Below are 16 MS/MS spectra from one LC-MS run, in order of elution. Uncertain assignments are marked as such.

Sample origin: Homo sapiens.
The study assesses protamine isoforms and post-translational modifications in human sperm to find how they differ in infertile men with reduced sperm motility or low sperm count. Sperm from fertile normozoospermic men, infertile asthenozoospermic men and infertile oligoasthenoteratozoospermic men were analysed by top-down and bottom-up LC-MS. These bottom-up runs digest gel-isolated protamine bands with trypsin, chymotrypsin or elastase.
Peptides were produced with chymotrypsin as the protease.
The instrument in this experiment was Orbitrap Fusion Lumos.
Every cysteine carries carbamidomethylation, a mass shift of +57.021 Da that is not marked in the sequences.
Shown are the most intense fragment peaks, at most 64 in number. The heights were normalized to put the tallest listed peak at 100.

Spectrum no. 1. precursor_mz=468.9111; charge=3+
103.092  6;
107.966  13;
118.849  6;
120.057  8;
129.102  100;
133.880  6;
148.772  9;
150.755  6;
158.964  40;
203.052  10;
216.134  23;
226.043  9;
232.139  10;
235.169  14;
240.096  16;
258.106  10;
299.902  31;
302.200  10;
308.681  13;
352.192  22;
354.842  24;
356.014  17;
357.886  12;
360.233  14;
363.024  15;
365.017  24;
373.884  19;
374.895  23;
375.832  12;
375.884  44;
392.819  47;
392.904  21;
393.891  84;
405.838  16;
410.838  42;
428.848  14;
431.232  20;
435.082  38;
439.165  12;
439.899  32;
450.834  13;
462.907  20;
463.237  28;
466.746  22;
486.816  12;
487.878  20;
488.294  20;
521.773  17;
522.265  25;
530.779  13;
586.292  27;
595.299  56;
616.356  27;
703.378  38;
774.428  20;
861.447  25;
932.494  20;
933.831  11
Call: SKEQASASGAQKGR [high]
Elemental formula: C55H97N21O22 | Theoretical neutral mass: 1403.7117 Da | Neutral mass: 1403.711 Da | Peptide ends: one end was not made by the enzyme | Order not fixed by the main ion series: G9-A10, G13-R14
Ions assigned:
b2 216.134
y2 232.139
y6²⁺ 308.681
y7²⁺ 352.192
y3 360.233
y9²⁺ 431.232
y13³⁺ 439.899
precursor-H2O³⁺ 462.907
precursor-NH3³⁺ 463.237
y10²⁺ 466.746
y4 488.294
y11-H2O²⁺ 521.773
y11-NH3²⁺ 522.265
y11²⁺ 530.779
y12-H2O²⁺ 586.292
y12²⁺ 595.299
y6 616.356
y7 703.378
y8 774.428
y9 861.447
y10 932.494

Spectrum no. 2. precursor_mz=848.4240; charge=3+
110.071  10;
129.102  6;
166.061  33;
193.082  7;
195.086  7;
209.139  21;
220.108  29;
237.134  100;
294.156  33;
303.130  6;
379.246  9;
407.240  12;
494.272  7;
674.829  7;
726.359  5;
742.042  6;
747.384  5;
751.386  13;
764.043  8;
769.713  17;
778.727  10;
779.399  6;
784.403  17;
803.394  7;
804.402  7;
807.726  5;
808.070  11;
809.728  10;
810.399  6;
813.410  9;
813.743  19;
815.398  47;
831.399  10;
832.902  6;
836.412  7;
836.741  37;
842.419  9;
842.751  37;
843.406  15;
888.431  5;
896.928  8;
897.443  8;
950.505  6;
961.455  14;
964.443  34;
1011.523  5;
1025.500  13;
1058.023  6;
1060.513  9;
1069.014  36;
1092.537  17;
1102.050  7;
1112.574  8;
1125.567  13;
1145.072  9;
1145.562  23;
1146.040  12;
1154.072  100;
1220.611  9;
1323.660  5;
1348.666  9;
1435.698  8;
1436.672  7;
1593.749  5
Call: VHGLSKEQASASGAQKGRTQGGSQSS [high]
Elemental formula: C101H171N37O40 | Theoretical neutral mass: 2542.2484 Da | Neutral mass: 2542.250 Da | Peptide ends: one end was not made by the enzyme | Order not fixed by the main ion series: S10-A11, G13-A14, G17-Q20, G21-Q24
Ions assigned:
imm. H 110.071
y2 193.082
internal HG 195.086
a2 209.139
b2 237.134
b3 294.156
y3-H2O 303.130
a4 379.246
b4 407.240
b5 494.272
y14²⁺ 674.829
b15²⁺ 726.359
y24³⁺ 769.713
b17-NH3²⁺ 810.399
y25³⁺ 815.398
y18²⁺ 832.902
precursor-H2O³⁺ 842.419
precursor-NH3³⁺ 842.751
y19²⁺ 896.928
b9 950.505
y20²⁺ 961.455
y10 964.443
b20²⁺ 1011.523
y21²⁺ 1025.500
y22-NH3²⁺ 1060.513
y22²⁺ 1069.014
y11 1092.537
y23²⁺ 1125.567
y24-H2O²⁺ 1145.072
y24-NH3²⁺ 1145.562
y24²⁺ 1154.072
y12 1220.611
b14 1323.660
y14 1348.666
y15 1435.698
y17 1593.749

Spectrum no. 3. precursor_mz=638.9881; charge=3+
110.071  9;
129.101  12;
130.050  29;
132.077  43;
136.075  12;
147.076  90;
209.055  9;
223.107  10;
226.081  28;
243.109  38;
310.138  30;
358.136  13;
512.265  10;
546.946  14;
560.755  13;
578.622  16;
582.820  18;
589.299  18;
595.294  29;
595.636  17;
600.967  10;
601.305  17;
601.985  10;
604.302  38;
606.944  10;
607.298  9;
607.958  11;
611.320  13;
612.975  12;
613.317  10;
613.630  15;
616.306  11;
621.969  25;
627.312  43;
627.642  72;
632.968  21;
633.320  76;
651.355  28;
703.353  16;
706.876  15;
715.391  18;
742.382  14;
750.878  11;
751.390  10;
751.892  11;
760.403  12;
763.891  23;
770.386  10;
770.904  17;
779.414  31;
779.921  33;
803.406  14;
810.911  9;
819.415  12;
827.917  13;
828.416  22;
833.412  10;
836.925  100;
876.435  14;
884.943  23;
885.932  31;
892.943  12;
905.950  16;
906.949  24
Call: NQDQQHGRKANKISYQ [high]
Elemental formula: C79H127N29O27 | Theoretical neutral mass: 1913.9456 Da | Neutral mass: 1913.942 Da | Peptide ends: one end was not made by the enzyme | Order not fixed by the main ion series: N1-Q2, G7-K12, I13-S14
Ions assigned:
imm. H 110.071
y1-NH3 130.050
imm. Y 136.075
y1 147.076
b2-NH3 226.081
b2 243.109
y2 310.138
b3 358.136
y10²⁺ 582.820
precursor-NH3³⁺ 633.320
y11²⁺ 651.355
b12²⁺ 703.353
y12-NH3²⁺ 706.876
y12²⁺ 715.391
b13-H2O²⁺ 750.878
b13-NH3²⁺ 751.390
b13-NH3²⁺ M+1 751.892
y13-NH3²⁺ 770.904
y13²⁺ 779.414
y13²⁺ M+1 779.921
b14²⁺ 803.406
y14-H2O²⁺ 827.917
y14-NH3²⁺ 828.416
y14²⁺ 836.925
b15-NH3²⁺ 876.435
b15²⁺ 884.943

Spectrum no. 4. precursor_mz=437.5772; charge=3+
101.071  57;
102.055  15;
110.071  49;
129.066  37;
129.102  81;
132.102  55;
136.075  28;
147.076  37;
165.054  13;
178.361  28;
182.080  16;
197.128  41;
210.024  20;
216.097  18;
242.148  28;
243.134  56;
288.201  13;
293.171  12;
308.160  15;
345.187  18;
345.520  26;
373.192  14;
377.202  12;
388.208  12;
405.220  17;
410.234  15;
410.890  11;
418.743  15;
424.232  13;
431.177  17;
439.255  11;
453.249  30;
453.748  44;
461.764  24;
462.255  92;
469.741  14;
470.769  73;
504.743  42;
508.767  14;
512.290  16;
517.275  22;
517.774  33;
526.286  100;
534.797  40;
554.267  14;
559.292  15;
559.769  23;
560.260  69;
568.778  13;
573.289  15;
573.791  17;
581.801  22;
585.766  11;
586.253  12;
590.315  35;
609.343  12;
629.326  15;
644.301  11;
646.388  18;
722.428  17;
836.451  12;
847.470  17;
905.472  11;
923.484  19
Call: KSKQHLGGSQQL [high]
Elemental formula: C55H95N19O18 | Theoretical neutral mass: 1309.7102 Da | Neutral mass: 1309.710 Da | Peptide ends: one end was not made by the enzyme | Order not fixed by the main ion series: K1-H5
Ions assigned:
imm. Q 101.071
imm. H 110.071
y1 132.102
y2-H2O 242.148
y2-NH3 243.134
b8²⁺ 418.743
b9-H2O²⁺ 453.249
b9-NH3²⁺ 453.748
b9²⁺ 462.255
b10-H2O²⁺ 517.275
b10-NH3²⁺ 517.774
b10²⁺ 526.286
b11-NH3²⁺ 581.801
b11²⁺ 590.315
b5 609.343
b6 722.428

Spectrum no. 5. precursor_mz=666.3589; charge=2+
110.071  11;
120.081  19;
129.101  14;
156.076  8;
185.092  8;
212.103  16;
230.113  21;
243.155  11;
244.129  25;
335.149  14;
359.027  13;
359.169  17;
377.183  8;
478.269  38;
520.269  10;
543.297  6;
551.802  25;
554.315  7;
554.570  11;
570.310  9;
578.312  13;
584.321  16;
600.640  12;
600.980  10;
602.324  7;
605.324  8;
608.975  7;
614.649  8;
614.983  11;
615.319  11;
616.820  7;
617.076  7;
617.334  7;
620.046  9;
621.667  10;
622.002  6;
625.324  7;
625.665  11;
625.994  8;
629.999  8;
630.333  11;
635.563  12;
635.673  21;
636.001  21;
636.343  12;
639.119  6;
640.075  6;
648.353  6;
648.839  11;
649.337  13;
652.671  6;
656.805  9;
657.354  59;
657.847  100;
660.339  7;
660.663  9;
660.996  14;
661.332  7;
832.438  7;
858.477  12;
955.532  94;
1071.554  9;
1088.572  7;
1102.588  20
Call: QTFPSGKRVSPQ [fairly high]
Elemental formula: C58H94N18O18 | Theoretical neutral mass: 1330.6993 Da | Neutral mass: 1330.703 Da | Peptide ends: one end was not made by the enzyme | Order not fixed by the main ion series: S5-S10, P11-Q12
Ions assigned:
imm. F 120.081
internal PS 185.092
b2-H2O 212.103
b2 230.113
y2 244.129
b3-H2O 359.169
b3 377.183
y9²⁺ 478.269
y10²⁺ 551.802
b11-H2O²⁺ 584.321
y11²⁺ 602.324
precursor-H2O²⁺ 657.354
precursor-NH3²⁺ 657.847
y8 858.477
y9 955.532
b10-NH3 1071.554
b10 1088.572
y10 1102.588

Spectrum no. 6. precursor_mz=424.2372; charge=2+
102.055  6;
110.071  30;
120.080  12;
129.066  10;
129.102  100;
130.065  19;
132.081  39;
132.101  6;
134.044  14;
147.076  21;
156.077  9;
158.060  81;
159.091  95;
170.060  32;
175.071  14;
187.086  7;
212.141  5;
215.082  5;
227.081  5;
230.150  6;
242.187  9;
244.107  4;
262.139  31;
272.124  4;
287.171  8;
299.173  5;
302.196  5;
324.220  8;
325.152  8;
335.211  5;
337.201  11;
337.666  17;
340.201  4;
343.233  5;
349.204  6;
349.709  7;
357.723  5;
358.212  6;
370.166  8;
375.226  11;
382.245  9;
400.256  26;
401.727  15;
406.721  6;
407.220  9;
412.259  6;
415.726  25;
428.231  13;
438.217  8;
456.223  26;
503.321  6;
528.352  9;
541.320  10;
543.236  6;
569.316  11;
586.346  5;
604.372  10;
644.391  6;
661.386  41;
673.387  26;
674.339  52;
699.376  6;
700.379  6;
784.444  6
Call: WGTKIKD [high]
Elemental formula: C39H62N10O11 | Theoretical neutral mass: 846.4600 Da | Neutral mass: 846.460 Da | Peptide ends: one end was not made by the enzyme | Order not fixed by the main ion series: none
Ions assigned:
y1 134.044
imm. W 159.091
b2 244.107
y2 262.139
internal GTK 287.171
internal TKI 343.233
b6-NH3²⁺ 349.204
b6²⁺ 357.723
y3 375.226
internal GTKI 400.256
precursor-NH3²⁺ 415.726
b4-NH3 456.223
y4 503.321
b5-NH3 569.316
b5 586.346
y5 604.372
y6 661.386

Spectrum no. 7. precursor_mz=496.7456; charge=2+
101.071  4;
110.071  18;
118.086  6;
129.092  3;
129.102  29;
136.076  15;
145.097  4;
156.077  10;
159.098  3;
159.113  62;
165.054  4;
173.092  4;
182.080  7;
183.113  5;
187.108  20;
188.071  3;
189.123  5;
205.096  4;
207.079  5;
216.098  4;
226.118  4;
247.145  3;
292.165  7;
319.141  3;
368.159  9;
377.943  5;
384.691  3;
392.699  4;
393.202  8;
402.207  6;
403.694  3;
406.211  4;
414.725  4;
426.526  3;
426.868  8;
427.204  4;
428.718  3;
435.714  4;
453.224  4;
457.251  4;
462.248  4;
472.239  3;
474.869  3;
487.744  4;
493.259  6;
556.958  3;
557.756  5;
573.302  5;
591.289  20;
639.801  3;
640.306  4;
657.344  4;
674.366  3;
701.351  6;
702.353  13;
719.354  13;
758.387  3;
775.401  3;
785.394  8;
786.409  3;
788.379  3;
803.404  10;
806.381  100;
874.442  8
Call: SVSQERVGM [high]
Elemental formula: C39H69N13O15S | Theoretical neutral mass: 991.4757 Da | Neutral mass: 991.477 Da | Peptide ends: one end was not made by the enzyme | Order not fixed by the main ion series: R6-V7, G8-M9
Ions assigned:
imm. Q 101.071
a2 159.113
b2 187.108
y2 207.079
internal SQ 216.098
y7²⁺ 403.694
y8²⁺ 453.224
y4 462.248
precursor-H2O²⁺ 487.744
y5 591.289
y6 719.354
b7 786.409
y7 806.381

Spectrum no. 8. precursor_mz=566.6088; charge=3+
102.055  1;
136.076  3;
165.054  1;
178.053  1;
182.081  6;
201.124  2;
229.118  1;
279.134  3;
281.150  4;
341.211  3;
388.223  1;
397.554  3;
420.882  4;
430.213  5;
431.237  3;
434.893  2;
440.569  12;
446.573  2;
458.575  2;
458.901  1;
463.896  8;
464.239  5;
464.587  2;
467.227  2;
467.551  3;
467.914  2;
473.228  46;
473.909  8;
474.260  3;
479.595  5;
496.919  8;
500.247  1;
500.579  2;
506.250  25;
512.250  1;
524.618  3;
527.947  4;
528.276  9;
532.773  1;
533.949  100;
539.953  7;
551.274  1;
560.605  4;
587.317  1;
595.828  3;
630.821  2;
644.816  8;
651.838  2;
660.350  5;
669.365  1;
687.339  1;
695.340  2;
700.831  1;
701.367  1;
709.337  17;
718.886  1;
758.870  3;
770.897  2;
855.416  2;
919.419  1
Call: RVRSLS(ph)ERSHEVY [medium] or RVRS(ph)LSERSHEVY [very low]
The peaks do not settle the modification site.
Neutral mass: 1696.805 Da
Ions assigned, taking the likeliest candidate:
imm. E 102.055
imm. Y 136.076
y1 182.081
internal SL 201.124
internal EV 229.118
y2 281.150
b6-H3PO4²⁺ 341.211
b8²⁺ 532.773
precursor-H3PO4³⁺ 533.949
y9-H3PO4²⁺ 551.274
precursor-H2O³⁺ 560.605
b10-H3PO4²⁺ 595.828
b10²⁺ 644.816
b11-H3PO4²⁺ 660.350
b11²⁺ 709.337
b12²⁺ 758.870
y7 919.419

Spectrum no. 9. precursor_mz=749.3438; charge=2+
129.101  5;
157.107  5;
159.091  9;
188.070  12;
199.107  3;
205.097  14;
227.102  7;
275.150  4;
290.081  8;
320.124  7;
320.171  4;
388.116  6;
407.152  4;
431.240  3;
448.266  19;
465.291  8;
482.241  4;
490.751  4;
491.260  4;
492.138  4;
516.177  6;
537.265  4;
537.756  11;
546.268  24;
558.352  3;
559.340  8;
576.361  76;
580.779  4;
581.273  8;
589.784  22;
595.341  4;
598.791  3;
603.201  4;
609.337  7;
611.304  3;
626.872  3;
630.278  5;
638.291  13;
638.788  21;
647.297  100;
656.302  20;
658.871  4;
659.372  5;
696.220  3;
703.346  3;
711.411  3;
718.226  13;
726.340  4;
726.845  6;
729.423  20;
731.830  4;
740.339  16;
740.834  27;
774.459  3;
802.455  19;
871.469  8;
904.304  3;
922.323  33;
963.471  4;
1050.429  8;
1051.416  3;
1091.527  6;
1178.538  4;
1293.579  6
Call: RYKKPECQ(deam)SDW [fairly high]
Elemental formula: C65H96N18O21S | Theoretical neutral mass: 1496.6718 Da | Neutral mass: 1496.673 Da | Order not fixed by the main ion series: R1-Y2, P5-E6, C7-Q8
Ions assigned:
imm. W 159.091
internal PE-CO 199.107
y1 205.097
internal PE 227.102
internal EC 290.081
y2 320.124
b2 320.171
y3 407.152
b3-NH3 431.240
b3 448.266
internal CQ(deam)SD 492.138
internal PECQ(deam) 516.177
b8-H2O²⁺ 537.265
b8-NH3²⁺ 537.756
b8²⁺ 546.268
b4-H2O 558.352
b4 576.361
b9-H2O²⁺ 580.779
b9-NH3²⁺ 581.273
b9²⁺ 589.784
b10-H2O²⁺ 638.291
b10-NH3²⁺ 638.788
b10²⁺ 647.297
precursor-H2O²⁺ 740.339
precursor-NH3²⁺ 740.834
a6 774.459
b6 802.455
y7-H2O 904.304
y7 922.323
b8 1091.527
b10 1293.579

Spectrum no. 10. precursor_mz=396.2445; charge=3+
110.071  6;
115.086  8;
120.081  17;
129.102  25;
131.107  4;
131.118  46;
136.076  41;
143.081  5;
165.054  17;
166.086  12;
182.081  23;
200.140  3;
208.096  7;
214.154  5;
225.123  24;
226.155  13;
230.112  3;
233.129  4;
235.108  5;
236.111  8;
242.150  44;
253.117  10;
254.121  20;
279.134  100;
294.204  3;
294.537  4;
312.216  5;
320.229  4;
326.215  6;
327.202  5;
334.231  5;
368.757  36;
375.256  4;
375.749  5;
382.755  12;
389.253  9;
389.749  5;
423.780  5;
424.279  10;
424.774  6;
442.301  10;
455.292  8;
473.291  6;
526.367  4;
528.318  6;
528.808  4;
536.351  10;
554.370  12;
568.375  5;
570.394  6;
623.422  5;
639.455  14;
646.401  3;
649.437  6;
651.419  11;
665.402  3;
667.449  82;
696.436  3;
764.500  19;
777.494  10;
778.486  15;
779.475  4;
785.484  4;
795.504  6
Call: IQPKTKVIPY [high]
Elemental formula: C57H95N13O14 | Theoretical neutral mass: 1185.7121 Da | Neutral mass: 1185.712 Da | Order not fixed by the main ion series: I1-Q2, P3-K6
Ions assigned:
imm. Y 136.076
y1 182.081
a2 214.154
b2-NH3 225.123
b2 242.150
y2 279.134
internal PKT 327.202
b7-H2O²⁺ 389.253
internal TKVI 442.301
y8²⁺ 473.291
y9-H2O²⁺ 528.318
y9-NH3²⁺ 528.808
internal PKTKVI 667.449
b6 696.436
b7-H2O 777.494
b7-NH3 778.486
b7 795.504

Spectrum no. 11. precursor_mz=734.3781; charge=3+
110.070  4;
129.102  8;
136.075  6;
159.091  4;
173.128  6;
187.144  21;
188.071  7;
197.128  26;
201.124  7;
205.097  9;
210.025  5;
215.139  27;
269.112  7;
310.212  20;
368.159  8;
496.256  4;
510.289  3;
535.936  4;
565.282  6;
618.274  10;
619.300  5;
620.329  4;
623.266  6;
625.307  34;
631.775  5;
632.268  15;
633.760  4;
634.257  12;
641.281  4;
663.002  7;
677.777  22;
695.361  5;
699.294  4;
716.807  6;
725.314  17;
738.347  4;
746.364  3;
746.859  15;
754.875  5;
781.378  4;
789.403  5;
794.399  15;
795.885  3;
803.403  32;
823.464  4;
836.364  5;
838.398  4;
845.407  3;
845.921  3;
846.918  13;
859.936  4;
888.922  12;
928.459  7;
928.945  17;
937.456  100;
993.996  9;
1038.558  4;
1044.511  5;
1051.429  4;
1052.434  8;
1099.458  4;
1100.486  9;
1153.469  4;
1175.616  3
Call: ITIPSQEQEHSQKANKISY [high]
Elemental formula: C95H153N27O33 | Theoretical neutral mass: 2200.1124 Da | Neutral mass: 2200.112 Da | Peptide ends: one end was not made by the enzyme | Order not fixed by the main ion series: E7-E9, S11-Q12, K16-I17, S18-Y19
Ions assigned:
imm. H 110.070
imm. Y 136.075
internal IS-CO 173.128
a2 187.144
b2-H2O 197.128
internal IS 201.124
b2 215.139
y2 269.112
b3-H2O 310.212
y4 510.289
y16³⁺ 625.307
y17³⁺ 663.002
y6 695.361
internal PSQEQE 699.294
y13²⁺ 781.378
b14²⁺ 789.403
y7 823.464
y14²⁺ 845.407
y15²⁺ 888.922
y16-H2O²⁺ 928.459
y16-NH3²⁺ 928.945
y16²⁺ 937.456
y17²⁺ 993.996
y9 1038.558
y18²⁺ 1044.511
y10 1175.616

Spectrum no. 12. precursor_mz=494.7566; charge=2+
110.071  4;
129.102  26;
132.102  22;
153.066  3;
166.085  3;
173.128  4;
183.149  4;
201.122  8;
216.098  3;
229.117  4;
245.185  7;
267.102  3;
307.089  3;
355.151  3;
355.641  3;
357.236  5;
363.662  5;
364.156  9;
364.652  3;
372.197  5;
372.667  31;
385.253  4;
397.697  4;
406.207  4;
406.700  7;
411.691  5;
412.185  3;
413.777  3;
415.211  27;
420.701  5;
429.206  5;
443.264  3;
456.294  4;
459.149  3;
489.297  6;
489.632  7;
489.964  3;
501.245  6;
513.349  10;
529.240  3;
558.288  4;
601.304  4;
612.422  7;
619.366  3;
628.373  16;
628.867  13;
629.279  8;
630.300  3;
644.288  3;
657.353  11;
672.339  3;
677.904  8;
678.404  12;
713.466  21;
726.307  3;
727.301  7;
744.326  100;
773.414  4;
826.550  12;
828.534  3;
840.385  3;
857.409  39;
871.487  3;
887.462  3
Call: TNREQDLL [high]
Elemental formula: C40H69N13O16 | Theoretical neutral mass: 987.4985 Da | Neutral mass: 987.499 Da | Peptide ends: one end was not made by the enzyme | Order not fixed by the main ion series: Q5-D6
Ions assigned:
y1 132.102
internal DL-CO 201.122
b2 216.098
internal DL 229.117
y2 245.185
b6-H2O²⁺ 363.662
b6-NH3²⁺ 364.156
b3 372.197
b6²⁺ 372.667
b7-NH3²⁺ 420.701
b7²⁺ 429.206
b4 501.245
b6-H2O 726.307
b6-NH3 727.301
b6 744.326
y6 773.414
b7-NH3 840.385
b7 857.409
y7 887.462

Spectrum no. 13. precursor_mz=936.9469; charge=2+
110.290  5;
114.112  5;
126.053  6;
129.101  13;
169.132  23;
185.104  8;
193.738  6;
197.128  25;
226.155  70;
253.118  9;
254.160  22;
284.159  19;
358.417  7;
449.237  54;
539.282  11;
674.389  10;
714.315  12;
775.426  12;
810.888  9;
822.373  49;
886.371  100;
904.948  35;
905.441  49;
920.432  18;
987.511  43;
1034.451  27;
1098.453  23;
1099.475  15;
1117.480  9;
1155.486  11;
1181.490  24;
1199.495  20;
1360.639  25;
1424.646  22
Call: PRPTM(ox)DGDPDTPKPVSF [fairly high] or PRP(ox)TMDGDPDTPKPVSF [very low]
The peaks do not settle the modification site.
Elemental formula: C81H125N21O28S | Theoretical neutral mass: 1871.8724 Da | Neutral mass: 1871.879 Da | Peptide ends: one end was not made by the enzyme | Order not fixed by the main ion series: P1-R2, P3-D6, G7-D8, P9-D10, P12-K13, P14-V15, S16-F17
Ions assigned, taking the likeliest candidate:
internal PV-CO 169.132
internal PV 197.128
internal PK 226.155
y2 253.118
b2 254.160
internal PVS 284.159
y4 449.237
internal PDTPK 539.282
y6 674.389
b6 714.315
y7 775.426
b15²⁺ 810.888
b8-CH4SO 822.373
b8 886.371
precursor-CH4SO²⁺ 904.948
precursor-CH4SO²⁺ M+1 905.441
y9 987.511
b10-CH4SO 1034.451
b10 1098.453
b11-H2O 1181.490
b11 1199.495
b13-CH4SO 1360.639
b13 1424.646

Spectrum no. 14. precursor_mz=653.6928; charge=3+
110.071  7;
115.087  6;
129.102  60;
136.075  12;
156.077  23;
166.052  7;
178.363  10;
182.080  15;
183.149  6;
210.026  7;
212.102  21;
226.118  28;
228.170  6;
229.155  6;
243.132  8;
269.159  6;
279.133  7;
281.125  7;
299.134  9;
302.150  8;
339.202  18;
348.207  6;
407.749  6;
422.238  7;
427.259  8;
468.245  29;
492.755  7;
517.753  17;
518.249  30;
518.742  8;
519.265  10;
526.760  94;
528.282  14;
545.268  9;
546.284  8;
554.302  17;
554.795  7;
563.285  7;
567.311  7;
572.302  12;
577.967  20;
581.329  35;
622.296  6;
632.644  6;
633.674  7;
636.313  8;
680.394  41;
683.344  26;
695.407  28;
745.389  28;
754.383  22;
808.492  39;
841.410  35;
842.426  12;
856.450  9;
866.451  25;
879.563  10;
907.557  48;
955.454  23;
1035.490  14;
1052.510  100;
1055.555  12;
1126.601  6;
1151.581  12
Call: KVPQLEIVPNSAEERLH [high]
Elemental formula: C86H143N25O27 | Theoretical neutral mass: 1958.0585 Da | Neutral mass: 1958.057 Da | Peptide ends: one end was not made by the enzyme | Order not fixed by the main ion series: K1-V2, P3-E6, E14-R15
Ions assigned:
imm. H 110.071
y1 156.077
internal PN 212.102
internal PQ 226.118
b2 228.170
internal LE 243.132
y2 269.159
internal PNS-H2O 281.125
internal PNS 299.134
b6-H2O²⁺ 339.202
b6²⁺ 348.207
internal PQLE 468.245
y9-H2O²⁺ 517.753
y9-NH3²⁺ 518.249
y9²⁺ 526.760
y4 554.302
y15³⁺ 577.967
internal PQLEI 581.329
internal PQLEIV 680.394
y5 683.344
b6 695.407
y13-NH3²⁺ 745.389
y6 754.383
b7 808.492
y7 841.410
y15²⁺ 866.451
a8 879.563
b8 907.557
y8 955.454
y9-NH3 1035.490
y9 1052.510
y10 1151.581

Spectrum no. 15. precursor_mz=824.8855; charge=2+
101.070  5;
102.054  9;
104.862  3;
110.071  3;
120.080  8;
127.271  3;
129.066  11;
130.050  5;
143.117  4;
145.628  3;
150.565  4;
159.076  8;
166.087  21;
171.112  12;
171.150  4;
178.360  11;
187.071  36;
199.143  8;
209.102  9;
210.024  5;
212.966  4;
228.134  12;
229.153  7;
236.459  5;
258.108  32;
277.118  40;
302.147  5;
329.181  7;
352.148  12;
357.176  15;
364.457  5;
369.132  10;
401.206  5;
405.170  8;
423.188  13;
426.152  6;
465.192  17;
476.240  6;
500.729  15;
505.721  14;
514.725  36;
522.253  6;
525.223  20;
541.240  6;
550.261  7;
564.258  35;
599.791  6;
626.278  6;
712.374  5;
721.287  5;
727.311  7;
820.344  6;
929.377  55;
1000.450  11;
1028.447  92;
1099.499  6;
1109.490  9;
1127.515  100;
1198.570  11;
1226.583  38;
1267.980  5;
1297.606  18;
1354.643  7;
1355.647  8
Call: AHCGVTTSDVVVAGEF [high]
Elemental formula: C70H109N19O25S | Theoretical neutral mass: 1647.7563 Da | Neutral mass: 1647.756 Da | Peptide ends: one end was not made by the enzyme | Order not fixed by the main ion series: A1-H2, S8-D9
Ions assigned:
internal AG-CO 101.070
imm. E 102.054
imm. H 110.071
imm. F 120.080
internal AG 129.066
internal VA-CO 143.117
internal GE-CO 159.076
y1 166.087
internal VA 171.112
internal VV-CO 171.150
internal GE 187.071
internal VV 199.143
b2 209.102
internal VAG 228.134
internal AGE 258.108
y2-H2O 277.118
y3 352.148
internal VAGE 357.176
b3 369.132
y4-H2O 405.170
y4 423.188
b4 426.152
b9²⁺ 465.192
b10-H2O²⁺ 505.721
b10²⁺ 514.725
y5 522.253
b5 525.223
b11²⁺ 564.258
b6 626.278
b7 727.311
b9 929.377
a10 1000.450
b10 1028.447
b11-H2O 1109.490
b11 1127.515
b12 1226.583
b13 1297.606
b14 1354.643
b14 M+1 1355.647

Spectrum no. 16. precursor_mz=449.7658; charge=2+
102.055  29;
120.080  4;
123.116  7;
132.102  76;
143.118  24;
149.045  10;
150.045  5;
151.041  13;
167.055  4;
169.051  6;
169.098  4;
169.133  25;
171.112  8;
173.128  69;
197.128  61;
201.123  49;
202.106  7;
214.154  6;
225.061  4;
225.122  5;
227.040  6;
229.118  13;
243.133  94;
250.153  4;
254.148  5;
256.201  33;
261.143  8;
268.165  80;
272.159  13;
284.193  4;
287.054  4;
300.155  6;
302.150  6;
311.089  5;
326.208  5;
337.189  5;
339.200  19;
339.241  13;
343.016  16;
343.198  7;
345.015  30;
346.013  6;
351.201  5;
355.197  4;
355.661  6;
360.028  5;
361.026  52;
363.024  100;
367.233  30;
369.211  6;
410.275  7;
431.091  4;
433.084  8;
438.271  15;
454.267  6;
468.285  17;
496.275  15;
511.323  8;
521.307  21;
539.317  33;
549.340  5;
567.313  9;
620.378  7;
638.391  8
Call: SLAPVAVEL [high]
Elemental formula: C41H71N9O13 | Theoretical neutral mass: 897.5171 Da | Neutral mass: 897.517 Da | Order not fixed by the main ion series: S1-L2
Ions assigned:
imm. E 102.055
y1 132.102
a2 173.128
b2 201.123
y2-H2O 243.133
b3-H2O 254.148
y2 261.143
internal APV 268.165
b3 272.159
internal AVE 300.155
internal APVA 339.200
b4-H2O 351.201
internal PVAV 367.233
b4 369.211
b5 468.285
internal PVAVE 496.275
a6 511.323
b6-H2O 521.307
b6 539.317
b7-H2O 620.378
b7 638.391